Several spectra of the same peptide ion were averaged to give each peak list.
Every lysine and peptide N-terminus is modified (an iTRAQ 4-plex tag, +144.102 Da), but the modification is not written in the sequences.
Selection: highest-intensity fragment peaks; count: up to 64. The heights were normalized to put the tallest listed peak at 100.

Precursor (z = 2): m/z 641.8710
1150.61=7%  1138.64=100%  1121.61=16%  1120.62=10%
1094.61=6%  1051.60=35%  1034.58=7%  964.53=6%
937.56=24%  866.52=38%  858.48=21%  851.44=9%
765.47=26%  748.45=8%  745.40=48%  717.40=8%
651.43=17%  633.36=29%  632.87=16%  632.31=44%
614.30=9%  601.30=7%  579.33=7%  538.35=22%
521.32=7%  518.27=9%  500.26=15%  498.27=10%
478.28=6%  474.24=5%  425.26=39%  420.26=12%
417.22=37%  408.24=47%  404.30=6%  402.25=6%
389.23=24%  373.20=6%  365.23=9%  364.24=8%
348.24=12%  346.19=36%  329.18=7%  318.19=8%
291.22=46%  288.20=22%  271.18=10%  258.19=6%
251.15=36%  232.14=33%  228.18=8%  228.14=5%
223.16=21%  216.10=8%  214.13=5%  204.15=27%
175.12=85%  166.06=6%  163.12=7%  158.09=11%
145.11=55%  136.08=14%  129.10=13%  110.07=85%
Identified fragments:
175.12  y1+ +R
288.20  y2+ +I
425.26  y3+ +H
538.35  y4+ +I
651.43  y5+ +L
765.47  y6+ +N
866.52  y7+ +T
937.56  y8+ +A
1051.60  y9+ +N
232.14  b1+ +S
346.19  b2+ +N
417.22  b3+ +A
518.27  b4+ +T
632.31  b5+ +N
745.40  b6+ +L
858.48  b7+ +I
498.27  b8++ +H
158.09  y1-NH3+
271.18  y2-NH3+
408.24  y3-NH3+
521.32  y4-NH3+
748.45  y6-NH3+
1034.58  y9-NH3+
500.26  b4-H2O+
614.30  b5-H2O+
204.15  a1+
318.19  a2+
389.23  a3+
717.40  a6+
632.87  prec-H2O++
633.36  prec-NH3++
216.10  TN internal
223.16  IH-CO internal
228.14  NL internal
251.15  IH internal
329.18  TNL internal
364.24  LIH internal
478.28  NLIH internal
110.07  imm(H)
145.11  cleaved tag
Best candidate: SNATNLIHIR
Confidence in the match: near certain
Also possible: none
Modifications: only the fixed ones
Chemical formula: C52[13C]3H95N18[15N]O16
Bond coverage: 9 of 9

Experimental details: Organism: Plasmodium falciparum. For these spectra the fragmentation method was HCD.